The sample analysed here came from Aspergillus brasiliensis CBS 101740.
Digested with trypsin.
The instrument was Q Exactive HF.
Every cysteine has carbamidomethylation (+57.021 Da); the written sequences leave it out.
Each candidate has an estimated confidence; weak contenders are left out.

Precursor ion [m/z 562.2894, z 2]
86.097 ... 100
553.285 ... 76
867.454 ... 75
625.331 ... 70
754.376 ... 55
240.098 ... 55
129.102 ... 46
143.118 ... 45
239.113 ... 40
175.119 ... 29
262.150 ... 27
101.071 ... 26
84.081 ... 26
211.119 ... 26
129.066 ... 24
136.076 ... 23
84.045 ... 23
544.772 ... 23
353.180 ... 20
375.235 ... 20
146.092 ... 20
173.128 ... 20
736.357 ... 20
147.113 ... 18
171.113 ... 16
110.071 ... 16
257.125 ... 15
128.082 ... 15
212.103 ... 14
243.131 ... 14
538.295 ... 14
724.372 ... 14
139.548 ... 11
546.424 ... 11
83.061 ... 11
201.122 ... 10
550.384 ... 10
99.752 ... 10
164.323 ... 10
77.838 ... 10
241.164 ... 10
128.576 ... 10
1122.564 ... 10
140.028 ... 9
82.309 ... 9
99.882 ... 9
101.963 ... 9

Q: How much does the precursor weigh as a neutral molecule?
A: Multiplying (m/z − 1.00728) by 2 gives a neutral mass of 1122.564 Da.

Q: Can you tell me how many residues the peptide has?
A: The peptide has 9 residues.

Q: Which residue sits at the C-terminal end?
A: It is arginine (R).

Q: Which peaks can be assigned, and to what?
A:
Imm-E-18: 84.045
Imm-L/I: 86.097
a_1: 101.071
Imm-Y: 136.076
int IS-28: 173.128
y_1: 175.119
int IS: 201.122
b_2-18: 239.113
b_2-17: 240.098
b_2: 257.125
y_2: 262.150
b_3-17: 353.180
y_3: 375.235
y_4: 538.295
precursor-18(2+): 553.285
y_5: 625.331
y_6-18: 736.357
y_6: 754.376
y_7: 867.454

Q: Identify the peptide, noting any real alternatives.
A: QQLESYISR
Assignment confidence: 99%

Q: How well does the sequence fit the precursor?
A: Calculated m/z: 562.2907; error: -2.4 ppm.

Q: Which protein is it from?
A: Endoplasmic reticulum chaperone BIP (ASPBRDRAFT_42852, A0A1L9UIM5), residues 545 to 553.